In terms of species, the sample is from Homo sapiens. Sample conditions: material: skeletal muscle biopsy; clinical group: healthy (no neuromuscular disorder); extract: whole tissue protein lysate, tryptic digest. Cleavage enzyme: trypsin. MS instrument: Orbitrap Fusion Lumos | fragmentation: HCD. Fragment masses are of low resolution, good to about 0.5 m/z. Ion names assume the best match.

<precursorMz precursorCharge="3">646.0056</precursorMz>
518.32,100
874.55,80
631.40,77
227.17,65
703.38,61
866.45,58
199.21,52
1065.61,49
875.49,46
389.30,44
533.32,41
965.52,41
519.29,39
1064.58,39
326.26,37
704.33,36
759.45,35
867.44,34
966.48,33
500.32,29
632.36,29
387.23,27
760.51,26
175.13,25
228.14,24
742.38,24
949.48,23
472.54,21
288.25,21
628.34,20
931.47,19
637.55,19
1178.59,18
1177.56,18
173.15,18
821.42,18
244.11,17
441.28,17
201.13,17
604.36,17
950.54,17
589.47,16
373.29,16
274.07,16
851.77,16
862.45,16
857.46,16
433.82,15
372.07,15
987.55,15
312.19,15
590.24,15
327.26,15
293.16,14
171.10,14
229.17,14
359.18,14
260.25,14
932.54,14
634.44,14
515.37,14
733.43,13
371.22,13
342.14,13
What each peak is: 175.13 (y1); 288.25 (y2); 342.14 (b3); 371.22 (y3-H2O); 389.30 (y3); 441.28 (b4); 500.32 (y4-H2O); 518.32 (y4); 519.29 (y4 13C); 589.47 (b10 2+); 604.36 (b5); 631.40 (y5); 632.36 (y5 13C); 733.43 (b6); 742.38 (y6-NH3); 759.45 (y6); 857.46 (y7-NH3); 862.45 (b7); 874.55 (y7); 875.49 (y7 13C); 931.47 (b8-H2O); 932.54 (b8-H2O 13C); 949.48 (b8); 950.54 (b8 13C); 987.55 (y8); 1177.56 (b10)
Best hit: VKNVYEESLDQLETLR 0.99
Modified residues: none | Chemical formula: C84H138N22O30 | Calculated mass: 1934.9949 Da | Precursor mass error: +0.0 ppm | Intensity explained: 44% | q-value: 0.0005 | Observed mass: 1934.995 Da